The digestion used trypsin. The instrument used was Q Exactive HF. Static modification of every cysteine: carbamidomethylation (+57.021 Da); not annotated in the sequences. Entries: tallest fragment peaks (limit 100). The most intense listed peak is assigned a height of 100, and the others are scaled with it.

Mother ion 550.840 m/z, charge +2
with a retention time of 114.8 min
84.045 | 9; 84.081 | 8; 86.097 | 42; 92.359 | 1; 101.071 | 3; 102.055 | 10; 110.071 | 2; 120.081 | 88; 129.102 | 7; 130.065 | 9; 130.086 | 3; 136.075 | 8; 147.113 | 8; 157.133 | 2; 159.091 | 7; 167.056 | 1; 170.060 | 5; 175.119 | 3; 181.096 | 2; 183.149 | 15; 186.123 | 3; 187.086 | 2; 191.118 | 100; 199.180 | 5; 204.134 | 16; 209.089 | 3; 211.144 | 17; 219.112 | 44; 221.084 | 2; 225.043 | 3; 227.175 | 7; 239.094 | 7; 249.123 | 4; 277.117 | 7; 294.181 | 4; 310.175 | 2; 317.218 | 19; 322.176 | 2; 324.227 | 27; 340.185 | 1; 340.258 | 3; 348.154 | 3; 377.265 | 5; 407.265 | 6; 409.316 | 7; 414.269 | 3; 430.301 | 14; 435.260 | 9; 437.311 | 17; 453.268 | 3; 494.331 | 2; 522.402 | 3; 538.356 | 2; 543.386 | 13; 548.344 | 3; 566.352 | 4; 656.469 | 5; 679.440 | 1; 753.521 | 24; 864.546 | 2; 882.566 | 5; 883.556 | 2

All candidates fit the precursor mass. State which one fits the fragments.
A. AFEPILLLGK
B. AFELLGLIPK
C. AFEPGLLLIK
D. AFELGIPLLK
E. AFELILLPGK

A, that is, AFEPILLLGK. In terms of matched b and y ions, the counts are 11 for A, 6 for B, 7 for C, 6 for D and 8 for E.

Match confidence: almost certain, 99%
Ions assigned: 84.045 imm. E-18; 84.081 imm. K-17; 86.097 imm. L/I; 102.055 imm. E; 120.081 imm. F; 129.102 y1-18; 130.086 y1-17; 147.113 y1; 183.149 internal-PI-28; 186.123 y2-18; 191.118 a2; 199.180 internal-IL-28; 204.134 y2; 211.144 internal-PI; 219.112 b2; 227.175 internal-IL; 249.123 internal-FE-28; 277.117 internal-FE; 317.218 y3; 322.176 internal-EPI-18; 324.227 internal-PIL; 340.185 internal-EPI; 340.258 internal-ILL; 348.154 b3; 377.265 y7^2+; 430.301 y4; 437.311 internal-PILL; 453.268 internal-EPIL; 543.386 y5; 656.469 y6; 753.521 y7; 864.546 y8-18; 882.566 y8